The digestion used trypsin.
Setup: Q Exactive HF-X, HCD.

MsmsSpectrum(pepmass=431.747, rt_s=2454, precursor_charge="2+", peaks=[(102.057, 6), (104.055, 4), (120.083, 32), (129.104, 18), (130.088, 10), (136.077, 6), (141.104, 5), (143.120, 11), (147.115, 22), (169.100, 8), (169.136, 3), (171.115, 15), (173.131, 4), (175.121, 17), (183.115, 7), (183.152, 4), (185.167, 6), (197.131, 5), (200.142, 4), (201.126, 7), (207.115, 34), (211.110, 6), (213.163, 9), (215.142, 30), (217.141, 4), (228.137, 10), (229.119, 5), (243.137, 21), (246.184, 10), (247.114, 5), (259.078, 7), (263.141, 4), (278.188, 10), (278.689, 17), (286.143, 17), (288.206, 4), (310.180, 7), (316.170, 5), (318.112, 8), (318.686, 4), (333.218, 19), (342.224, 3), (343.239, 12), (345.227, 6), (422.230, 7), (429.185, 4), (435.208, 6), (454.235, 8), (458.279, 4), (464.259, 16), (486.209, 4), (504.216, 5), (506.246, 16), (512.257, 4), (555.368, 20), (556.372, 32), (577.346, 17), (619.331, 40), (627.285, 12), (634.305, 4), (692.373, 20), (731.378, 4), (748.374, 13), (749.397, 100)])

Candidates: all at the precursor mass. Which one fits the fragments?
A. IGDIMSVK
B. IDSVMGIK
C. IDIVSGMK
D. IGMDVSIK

A = IGDIMSVK. Ion types: b and y; matched: 9 for A, 3 for B, 3 for C and 4 for D.

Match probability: 0.90
Annotated peaks:
mz,ion
104.06,M immonium
129.10,y1-H2O
130.09,y1-NH3
143.12,a2
147.12,y1
171.12,b2
246.18,y2
286.14,b3
333.22,y3
464.26,y4
512.26,b5-H2O
577.35,y5
692.37,y6
731.38,y7-H2O
749.40,y7
Likely interfering peptide: LEIAMER/2 at m/z 431.23, with y1 175.12, b2 243.14, y3 435.21, y4 506.25, y5 619.33, y6 748.37